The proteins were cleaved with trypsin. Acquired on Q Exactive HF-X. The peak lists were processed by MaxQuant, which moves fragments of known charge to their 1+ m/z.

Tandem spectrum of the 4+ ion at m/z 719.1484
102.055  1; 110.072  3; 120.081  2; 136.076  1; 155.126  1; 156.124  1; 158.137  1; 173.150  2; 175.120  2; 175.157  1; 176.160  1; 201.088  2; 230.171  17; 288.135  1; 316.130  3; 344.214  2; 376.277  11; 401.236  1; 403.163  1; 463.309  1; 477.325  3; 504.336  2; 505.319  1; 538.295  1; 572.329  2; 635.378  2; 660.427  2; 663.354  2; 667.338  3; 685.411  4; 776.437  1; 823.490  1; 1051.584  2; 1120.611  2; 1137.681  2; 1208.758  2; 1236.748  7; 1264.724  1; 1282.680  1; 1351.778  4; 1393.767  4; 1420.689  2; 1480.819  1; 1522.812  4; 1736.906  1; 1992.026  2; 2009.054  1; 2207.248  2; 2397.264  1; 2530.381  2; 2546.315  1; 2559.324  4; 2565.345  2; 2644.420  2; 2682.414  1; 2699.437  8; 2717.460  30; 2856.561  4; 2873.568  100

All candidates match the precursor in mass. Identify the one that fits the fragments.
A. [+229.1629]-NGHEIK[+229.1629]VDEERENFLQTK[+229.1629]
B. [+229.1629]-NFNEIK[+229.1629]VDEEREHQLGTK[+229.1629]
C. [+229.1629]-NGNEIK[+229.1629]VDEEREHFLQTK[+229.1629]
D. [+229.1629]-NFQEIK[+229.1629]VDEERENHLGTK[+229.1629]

(A)

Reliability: 99%
Assignments: [(376.28, "y(1)"), (477.33, "y(2)"), (1264.72, "y(8)"), (1393.77, "y(9)"), (1522.81, "y(10)"), (1736.91, "y(12)"), (2207.25, "y(14)"), (2530.38, "y(17)"), (344.21, "b(1)"), (401.24, "b(2)"), (538.30, "b(3)"), (667.34, "b(4)"), (1137.68, "b(6)"), (1236.75, "b(7)"), (1351.78, "b(8)"), (1480.82, "b(9)"), (2009.05, "b(13)"), (2397.26, "b(16)"), (1992.03, "b(13)-NH3"), (1208.76, "a(7)"), (2873.57, "precursor"), (102.06, "imm. E"), (110.07, "imm. H"), (120.08, "imm. F"), (230.17, "intact tag")]